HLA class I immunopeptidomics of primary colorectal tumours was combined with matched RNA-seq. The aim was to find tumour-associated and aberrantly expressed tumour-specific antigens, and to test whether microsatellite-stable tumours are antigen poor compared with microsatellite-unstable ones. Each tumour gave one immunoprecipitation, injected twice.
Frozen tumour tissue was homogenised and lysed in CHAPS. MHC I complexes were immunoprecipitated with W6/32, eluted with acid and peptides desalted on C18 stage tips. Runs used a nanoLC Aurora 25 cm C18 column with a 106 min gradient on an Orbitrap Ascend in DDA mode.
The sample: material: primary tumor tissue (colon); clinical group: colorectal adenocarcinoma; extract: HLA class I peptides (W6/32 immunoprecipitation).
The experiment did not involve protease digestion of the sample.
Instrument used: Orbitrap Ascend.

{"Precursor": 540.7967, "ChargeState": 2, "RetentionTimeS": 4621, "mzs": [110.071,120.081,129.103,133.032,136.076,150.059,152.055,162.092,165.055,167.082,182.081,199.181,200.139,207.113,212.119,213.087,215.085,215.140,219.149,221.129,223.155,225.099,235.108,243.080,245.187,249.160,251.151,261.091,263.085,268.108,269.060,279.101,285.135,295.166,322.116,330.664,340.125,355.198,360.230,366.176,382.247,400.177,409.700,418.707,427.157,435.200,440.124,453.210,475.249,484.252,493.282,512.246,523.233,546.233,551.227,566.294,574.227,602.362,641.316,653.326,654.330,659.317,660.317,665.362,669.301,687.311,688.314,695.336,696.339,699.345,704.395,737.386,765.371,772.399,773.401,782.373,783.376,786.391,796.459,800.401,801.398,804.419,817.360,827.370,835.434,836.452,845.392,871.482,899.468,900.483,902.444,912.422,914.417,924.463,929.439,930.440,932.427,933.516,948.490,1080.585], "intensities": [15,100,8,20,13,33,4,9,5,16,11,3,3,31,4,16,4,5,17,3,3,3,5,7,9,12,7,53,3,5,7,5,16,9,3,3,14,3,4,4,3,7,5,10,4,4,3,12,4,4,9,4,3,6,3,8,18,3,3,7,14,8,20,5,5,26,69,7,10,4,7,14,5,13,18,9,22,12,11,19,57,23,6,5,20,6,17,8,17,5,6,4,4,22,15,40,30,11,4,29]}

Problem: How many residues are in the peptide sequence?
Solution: Its length is 9 residues.

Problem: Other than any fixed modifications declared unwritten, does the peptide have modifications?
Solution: No, none to report.

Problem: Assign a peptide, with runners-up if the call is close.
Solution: FHEALTHLL (prob. 90%)

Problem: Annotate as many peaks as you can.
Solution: {"immonium F": 120.081, "p": 1080.585, "b2": 285.135, "immonium H": 110.071, "y8": 933.516, "y7": 796.459, "b7^2+": 418.707, "y2": 245.187, "b7-H2O^2+": 409.700, "b6": 699.345, "b8^2+": 475.249, "y3": 382.247}
Further peaks fit a co-eluting peptide: FSSDHLIEM (2+, m/z 539.75): y1 150.059, b2 235.108, y2 279.101, b5 574.227, b6 687.311, b7 800.401, b8 929.439